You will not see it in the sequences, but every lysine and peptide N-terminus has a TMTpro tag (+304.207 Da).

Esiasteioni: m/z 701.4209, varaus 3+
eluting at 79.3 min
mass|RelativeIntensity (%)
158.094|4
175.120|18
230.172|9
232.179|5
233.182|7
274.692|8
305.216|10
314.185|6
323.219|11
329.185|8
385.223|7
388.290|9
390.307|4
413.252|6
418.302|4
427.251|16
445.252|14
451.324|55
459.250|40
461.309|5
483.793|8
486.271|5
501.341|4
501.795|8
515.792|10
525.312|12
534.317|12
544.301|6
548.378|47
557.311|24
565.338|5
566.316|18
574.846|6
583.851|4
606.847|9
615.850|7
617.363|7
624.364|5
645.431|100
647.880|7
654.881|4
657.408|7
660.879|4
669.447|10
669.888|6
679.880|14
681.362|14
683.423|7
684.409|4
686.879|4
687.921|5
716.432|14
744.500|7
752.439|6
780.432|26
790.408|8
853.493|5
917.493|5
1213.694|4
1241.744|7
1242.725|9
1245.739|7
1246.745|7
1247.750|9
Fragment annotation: 451.324 -> y1; 548.378 -> y2; 274.692 -> y2^2+; 645.431 -> y3; 323.219 -> y3^2+; 744.500 -> y4; 681.362 -> b3; 780.432 -> b4; 917.493 -> b5; 459.250 -> b5^2+; 515.792 -> b6^2+; 566.316 -> b7^2+; 615.850 -> b8^2+; 679.880 -> b9^2+; 617.363 -> b3-64; 716.432 -> b4-64; 853.493 -> b5-64; 557.311 -> b7-18^2+; 606.847 -> b8-18^2+; 525.312 -> a2; 752.439 -> a4; 329.185 -> internal-TVQ; 305.216 -> whole tag
Interpretation: TM[+15.9949]QVHLTVQVPPK (confidence 99%)
Modified residues: oxidation on M2; Chemical formula: C82[13C]14H162N20[15N]4O25S; Mass error: +9.2 ppm; Share of listed intensity explained: 61%; Bonds covered: 10 of 12; From protein: Neuronal growth regulator 1 (Negr1, Q80Z24); Taxon: Mus musculus; Order not fixed by the main ion series: T1-Q3

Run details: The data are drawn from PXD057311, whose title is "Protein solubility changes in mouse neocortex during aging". The sample was sourced from Mus musculus. Conditions of this sample: run type: fraction series; material: neocortex; fraction: basic pH fraction 20. Digestion of the proteins employed trypsin. Instrument: Orbitrap Exploris 480, HCD.